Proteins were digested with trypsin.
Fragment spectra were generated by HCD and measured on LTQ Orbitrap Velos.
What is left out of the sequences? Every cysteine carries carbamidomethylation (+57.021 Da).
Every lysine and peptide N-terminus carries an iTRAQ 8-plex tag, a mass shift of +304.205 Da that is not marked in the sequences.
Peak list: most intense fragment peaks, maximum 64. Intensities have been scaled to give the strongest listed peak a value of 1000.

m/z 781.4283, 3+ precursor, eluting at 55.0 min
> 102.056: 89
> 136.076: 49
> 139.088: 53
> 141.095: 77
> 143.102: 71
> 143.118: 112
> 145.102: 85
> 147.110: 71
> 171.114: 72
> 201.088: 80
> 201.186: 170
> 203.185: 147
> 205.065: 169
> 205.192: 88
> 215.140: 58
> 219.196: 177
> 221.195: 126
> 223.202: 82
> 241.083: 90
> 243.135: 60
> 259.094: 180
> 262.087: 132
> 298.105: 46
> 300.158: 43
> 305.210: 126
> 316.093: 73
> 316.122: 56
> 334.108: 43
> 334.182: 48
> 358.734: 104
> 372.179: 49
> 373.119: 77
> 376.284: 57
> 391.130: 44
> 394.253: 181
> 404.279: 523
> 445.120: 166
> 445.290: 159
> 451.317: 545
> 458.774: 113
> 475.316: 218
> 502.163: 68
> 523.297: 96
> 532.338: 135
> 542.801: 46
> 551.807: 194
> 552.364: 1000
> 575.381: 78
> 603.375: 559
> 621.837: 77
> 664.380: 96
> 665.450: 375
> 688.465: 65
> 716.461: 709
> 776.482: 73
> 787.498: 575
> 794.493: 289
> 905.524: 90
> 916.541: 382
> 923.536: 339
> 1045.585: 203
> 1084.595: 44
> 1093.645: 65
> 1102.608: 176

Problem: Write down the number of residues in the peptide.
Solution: Length: 17 residues.

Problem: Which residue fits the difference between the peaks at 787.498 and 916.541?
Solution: A residue mass of 129.043, that of glutamate (E), matches the observed gap of 129.043.

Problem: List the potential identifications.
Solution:
#1 VAGALAEEGM(ox)GLEEITK: very strong

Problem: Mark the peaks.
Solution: 102.06 -> imm(E), 143.12 -> internal GL-28, 171.11 -> internal GL, 201.09 -> internal AE, 205.07 -> internal GM(ox), 215.14 -> internal IT, 241.08 -> internal EE-18, 243.14 -> internal LE, 259.09 -> internal EE, 262.09 -> internal GM(ox)G, 300.16 -> internal GLE, 305.21 -> cleaved tag, 316.09 -> internal EGM(ox)-18, 334.11 -> internal EGM(ox), 372.18 -> internal LEE, 376.28 -> a1, 391.13 -> internal EGM(ox)G, 404.28 -> b1, 451.32 -> y1, 475.32 -> b2, 532.34 -> b3, 552.36 -> y2, 575.38 -> a4, 603.38 -> b4, 665.45 -> y3, 688.47 -> a5, 716.46 -> b5, 776.48 -> y4-18, 787.50 -> b6, 794.49 -> y4, 905.52 -> y5-18, 916.54 -> b7, 923.54 -> y5, 1045.59 -> b8, 1084.60 -> b9-18, 1093.65 -> y7, 1102.61 -> b9

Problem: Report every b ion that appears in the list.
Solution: b1, b2, b3, b4, b5, b6, b7, b8 and b9.